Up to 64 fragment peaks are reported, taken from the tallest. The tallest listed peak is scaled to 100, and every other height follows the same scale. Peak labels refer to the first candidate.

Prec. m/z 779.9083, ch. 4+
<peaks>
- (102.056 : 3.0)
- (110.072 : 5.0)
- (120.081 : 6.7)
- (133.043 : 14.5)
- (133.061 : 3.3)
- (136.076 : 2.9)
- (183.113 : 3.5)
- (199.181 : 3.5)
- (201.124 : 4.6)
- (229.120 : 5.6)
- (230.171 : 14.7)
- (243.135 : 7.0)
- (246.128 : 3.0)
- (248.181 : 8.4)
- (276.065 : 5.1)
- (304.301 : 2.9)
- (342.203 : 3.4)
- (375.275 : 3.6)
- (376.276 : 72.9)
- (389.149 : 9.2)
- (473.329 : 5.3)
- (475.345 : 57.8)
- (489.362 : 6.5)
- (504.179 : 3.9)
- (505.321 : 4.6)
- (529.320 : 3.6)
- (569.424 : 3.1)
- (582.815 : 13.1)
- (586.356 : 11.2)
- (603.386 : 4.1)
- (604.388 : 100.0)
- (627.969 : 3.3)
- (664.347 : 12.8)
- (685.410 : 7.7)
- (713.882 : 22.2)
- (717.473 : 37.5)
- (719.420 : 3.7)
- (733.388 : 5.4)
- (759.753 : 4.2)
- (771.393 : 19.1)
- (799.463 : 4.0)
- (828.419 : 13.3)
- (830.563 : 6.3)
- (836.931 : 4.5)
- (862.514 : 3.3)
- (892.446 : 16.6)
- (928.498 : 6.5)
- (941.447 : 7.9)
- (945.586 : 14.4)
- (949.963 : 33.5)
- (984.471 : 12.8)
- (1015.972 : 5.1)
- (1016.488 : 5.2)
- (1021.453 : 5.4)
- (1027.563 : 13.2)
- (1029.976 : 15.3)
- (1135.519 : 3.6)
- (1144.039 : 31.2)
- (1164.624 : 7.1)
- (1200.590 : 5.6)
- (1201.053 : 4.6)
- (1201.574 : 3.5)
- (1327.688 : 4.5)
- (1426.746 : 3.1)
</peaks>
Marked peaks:
  376.276 y(1) +K(tmt)
  475.345 y(2) +V
  604.388 y(3) +E
  717.473 y(4) +I
  830.563 y(5) +L
  945.586 y(6) +D
  529.320 b(3) +(tmt)-EGL
  685.410 b(5) +GV
  928.498 b(7) +NE
  1027.563 b(8) +V
  1164.624 b(9) +H
  582.815 b(9)++
  1327.688 b(10) +Y
  664.347 b(10)++
  1426.746 b(11) +V
  713.882 b(11)++
  771.393 b(12)++ +D
  828.419 b(13)++ +N
  892.446 b(14)++ +Q
  949.963 b(15)++ +D
  1029.976 b(16)++ +C(cam)
  1144.039 b(18)++ +ID
  836.931 y(12)-H2O++
  941.447 b(15)-NH3++
  1021.453 b(16)-NH3++
  1135.519 b(18)-NH3++
  201.124 EV-CO internal
  229.120 EV internal
  243.135 IE internal
  276.065 DC(cam) internal
  342.203 IDL internal
  389.149 DC(cam)I internal
  504.179 DC(cam)ID internal
  102.056 imm. E
  110.072 imm. H
  133.043 imm. C(cam)
  136.076 imm. Y
  230.171 tag ion
Hits:
  (tmt)-EGLGVNEVHYVDNQDC(cam)IDLIEVK(tmt)	very strong
Formula: C130[13C]8H220N32[15N]2O45S | Theoretical neutral mass: 3115.5902 Da | Mass error: +4.5 ppm | Bonds covered: 18 of 22 | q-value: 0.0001 | Precursor neutral mass: 3115.604 Da | Order taken from the database: E1-L3, G4-V5, N6-E7

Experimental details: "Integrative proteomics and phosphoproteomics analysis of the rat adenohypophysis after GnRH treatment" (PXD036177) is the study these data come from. Sample organism: Rattus norvegicus. Conditions of this sample: material: adenohypophysis; multiplexed conditions: negative control and GnRH (gonadorelin) treated. Protein cleavage by trypsin. Spectra were recorded on Q Exactive HF using HCD fragmentation.